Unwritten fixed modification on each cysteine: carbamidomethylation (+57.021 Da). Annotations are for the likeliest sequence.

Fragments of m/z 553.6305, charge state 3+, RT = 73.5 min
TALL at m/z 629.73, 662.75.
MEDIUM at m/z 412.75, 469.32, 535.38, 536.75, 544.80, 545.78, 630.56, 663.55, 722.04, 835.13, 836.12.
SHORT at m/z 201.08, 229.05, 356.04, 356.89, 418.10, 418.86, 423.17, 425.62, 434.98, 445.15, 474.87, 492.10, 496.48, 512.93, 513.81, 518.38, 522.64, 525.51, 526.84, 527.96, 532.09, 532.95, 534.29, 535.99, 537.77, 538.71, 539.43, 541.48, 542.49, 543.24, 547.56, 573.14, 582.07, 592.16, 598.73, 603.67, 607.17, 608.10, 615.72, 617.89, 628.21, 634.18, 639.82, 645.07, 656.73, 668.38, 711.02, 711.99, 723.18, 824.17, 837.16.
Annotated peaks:
- y5, 607.17
- y6 +D, 722.04
- y7 +I, 835.13
- b7, 711.02
- b8 +L, 824.17
- b9^2 +I, 469.32
- b8^2 or b4, 412.75
- y6 13C, 723.18
Call: NANLANLLIDPEFSK
Certainty: 90%
Other candidates: none
Formula: C74H119N19O24 | Theoretical neutral mass: 1657.8675 Da | Error: +1.3 ppm | Bond coverage: 4 of 14 | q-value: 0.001 | Order not shown by the fragments: N1-L7, P11-K15

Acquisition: The digesting enzyme was trypsin. For these spectra the fragmentation method was CID. Expect fragment mass errors of up to 0.5 m/z.